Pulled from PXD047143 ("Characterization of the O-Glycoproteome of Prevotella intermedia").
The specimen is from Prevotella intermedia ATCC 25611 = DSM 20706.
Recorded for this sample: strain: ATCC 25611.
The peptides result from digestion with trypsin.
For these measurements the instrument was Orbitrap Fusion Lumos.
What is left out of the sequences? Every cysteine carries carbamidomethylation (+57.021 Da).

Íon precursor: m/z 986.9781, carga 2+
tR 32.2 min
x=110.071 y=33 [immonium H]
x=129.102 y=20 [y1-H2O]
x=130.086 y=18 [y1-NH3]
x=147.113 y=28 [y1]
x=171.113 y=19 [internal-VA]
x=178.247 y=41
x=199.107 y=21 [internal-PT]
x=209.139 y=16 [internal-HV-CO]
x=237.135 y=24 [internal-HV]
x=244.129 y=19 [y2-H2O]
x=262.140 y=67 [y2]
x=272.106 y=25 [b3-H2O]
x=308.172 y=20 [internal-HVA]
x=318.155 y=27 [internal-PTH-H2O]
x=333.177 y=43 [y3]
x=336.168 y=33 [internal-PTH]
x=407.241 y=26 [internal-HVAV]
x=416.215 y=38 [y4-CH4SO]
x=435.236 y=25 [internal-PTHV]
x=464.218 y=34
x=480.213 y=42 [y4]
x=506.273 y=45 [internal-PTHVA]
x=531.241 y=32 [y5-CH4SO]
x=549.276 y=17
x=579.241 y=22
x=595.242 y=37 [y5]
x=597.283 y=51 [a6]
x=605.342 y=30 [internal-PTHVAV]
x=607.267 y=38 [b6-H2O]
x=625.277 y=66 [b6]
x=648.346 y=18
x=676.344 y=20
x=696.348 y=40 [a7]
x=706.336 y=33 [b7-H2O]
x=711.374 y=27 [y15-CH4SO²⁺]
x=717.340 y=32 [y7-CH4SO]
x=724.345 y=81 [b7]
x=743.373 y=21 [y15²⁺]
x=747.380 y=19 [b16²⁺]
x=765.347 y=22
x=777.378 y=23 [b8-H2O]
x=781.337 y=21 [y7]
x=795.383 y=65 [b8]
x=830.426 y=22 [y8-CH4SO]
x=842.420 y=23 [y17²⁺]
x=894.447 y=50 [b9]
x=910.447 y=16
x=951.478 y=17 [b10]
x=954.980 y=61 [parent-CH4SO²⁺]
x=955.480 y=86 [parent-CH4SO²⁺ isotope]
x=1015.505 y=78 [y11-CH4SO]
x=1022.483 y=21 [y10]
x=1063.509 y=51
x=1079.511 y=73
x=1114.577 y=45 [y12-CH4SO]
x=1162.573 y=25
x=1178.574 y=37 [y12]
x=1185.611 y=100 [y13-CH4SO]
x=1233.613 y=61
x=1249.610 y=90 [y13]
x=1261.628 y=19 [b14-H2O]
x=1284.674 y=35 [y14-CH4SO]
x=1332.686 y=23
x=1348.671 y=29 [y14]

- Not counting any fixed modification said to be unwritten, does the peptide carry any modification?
  Yes - oxidation on M17.

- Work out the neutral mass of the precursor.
  By the relation M = (m/z − 1.00728) × 2, M is 1971.942 Da.

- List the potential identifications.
  ASMPTHVAVGGALSVDM[Oxidation]ADK
Confidence in the match: firm

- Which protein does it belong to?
  Type IX secretion system protein PorV domain-containing protein (CTI16_01665, A0AAJ3RIH1), residues 210 to 229 (shared; other genes: 7).

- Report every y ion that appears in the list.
  y1, y2, y3, y4, y5, y7, y10, y12, y13, y14, y15 and y17.

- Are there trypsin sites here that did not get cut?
  None.

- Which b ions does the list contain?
  b6, b7, b8, b9, b10 and b16.